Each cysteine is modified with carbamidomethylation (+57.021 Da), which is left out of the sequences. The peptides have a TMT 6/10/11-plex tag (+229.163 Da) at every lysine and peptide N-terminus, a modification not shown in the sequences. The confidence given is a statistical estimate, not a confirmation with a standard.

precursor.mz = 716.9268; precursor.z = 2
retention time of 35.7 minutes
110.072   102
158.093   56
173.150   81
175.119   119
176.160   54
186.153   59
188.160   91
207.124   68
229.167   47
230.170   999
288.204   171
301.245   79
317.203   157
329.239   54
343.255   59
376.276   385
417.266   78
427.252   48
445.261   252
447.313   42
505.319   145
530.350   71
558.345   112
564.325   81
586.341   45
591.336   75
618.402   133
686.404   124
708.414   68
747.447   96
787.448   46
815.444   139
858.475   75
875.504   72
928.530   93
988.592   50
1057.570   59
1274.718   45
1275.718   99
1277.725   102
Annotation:
* 230.170 = tag ion
* 317.203 = b1
* 376.276 = y1
* 417.266 = a2
* 427.252 = b2-H2O
* 445.261 = b2
* 505.319 = y2
* 530.350 = a3
* 558.345 = b3
* 618.402 = y3
* 686.404 = b4
* 708.414 = prec-NH3 2+
* 747.447 = y4
* 787.448 = a5
* 815.444 = b5
* 858.475 = y5-NH3
* 875.504 = y5
* 928.530 = b6
* 988.592 = y6
* 1057.570 = b7
Peptide candidates:
- SQLQELEK, 99%
Formula: C57[13C]8H111N13[15N]2O20; Calculated mass: 1431.8339 Da; Backbone bonds with an ion: 7 of 7; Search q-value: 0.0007; Species: Mus musculus; Order not fixed by the main ion series: none

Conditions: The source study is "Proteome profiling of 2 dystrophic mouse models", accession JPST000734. Organism of origin: Mus musculus. Sample conditions: strain: C57BL/6 background; material: tibialis anterior muscle; health: mixed: healthy and Duchenne muscular dystrophy models; time: 80 weeks of age; multiplexed genotypes: wild type, mdx, mdx52 (3 mice each); fraction: IEF fraction 60. enzyme=trypsin. The fragmentation method was HCD, and the measurements were made on Q Exactive.